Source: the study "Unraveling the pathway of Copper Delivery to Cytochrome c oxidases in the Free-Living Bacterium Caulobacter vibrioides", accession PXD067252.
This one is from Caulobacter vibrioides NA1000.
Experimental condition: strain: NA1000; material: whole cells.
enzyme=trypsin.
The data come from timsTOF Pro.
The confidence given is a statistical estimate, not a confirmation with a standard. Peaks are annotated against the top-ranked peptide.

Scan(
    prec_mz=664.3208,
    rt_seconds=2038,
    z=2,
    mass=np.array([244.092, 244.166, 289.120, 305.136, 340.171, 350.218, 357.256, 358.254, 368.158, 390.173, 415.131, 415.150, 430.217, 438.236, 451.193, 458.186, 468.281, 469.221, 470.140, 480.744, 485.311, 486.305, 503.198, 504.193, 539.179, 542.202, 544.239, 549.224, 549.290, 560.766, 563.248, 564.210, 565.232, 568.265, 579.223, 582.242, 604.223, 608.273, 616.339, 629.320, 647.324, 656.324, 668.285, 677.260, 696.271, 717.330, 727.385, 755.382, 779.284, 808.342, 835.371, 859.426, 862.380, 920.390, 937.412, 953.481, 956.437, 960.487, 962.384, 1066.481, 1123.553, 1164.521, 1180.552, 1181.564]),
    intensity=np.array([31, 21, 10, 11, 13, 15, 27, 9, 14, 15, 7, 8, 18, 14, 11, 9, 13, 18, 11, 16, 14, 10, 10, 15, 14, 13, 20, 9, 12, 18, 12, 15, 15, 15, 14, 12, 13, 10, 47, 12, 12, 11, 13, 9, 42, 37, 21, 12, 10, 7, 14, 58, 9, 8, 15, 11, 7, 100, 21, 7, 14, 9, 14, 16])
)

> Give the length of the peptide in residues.
Length: 11 residues.

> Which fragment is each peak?
mz,ion
244.166,y2
357.256,y3
485.311,y4
616.339,y5
859.426,y7
430.217,y7^2
960.487,y8
480.744,y8^2
1123.553,y9
1180.552,y10
368.158,b3
468.281,y4-17
727.385,y6-18
451.193,b4-18
565.232,b5-18
1066.481,b9-18
1164.521,b10-17
340.171,a3
244.092,internal NE
1181.564,y10 13C

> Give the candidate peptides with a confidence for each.
* FGYTNEMQIPK - firm

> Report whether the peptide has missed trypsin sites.
None were missed.

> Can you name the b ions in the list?
b3.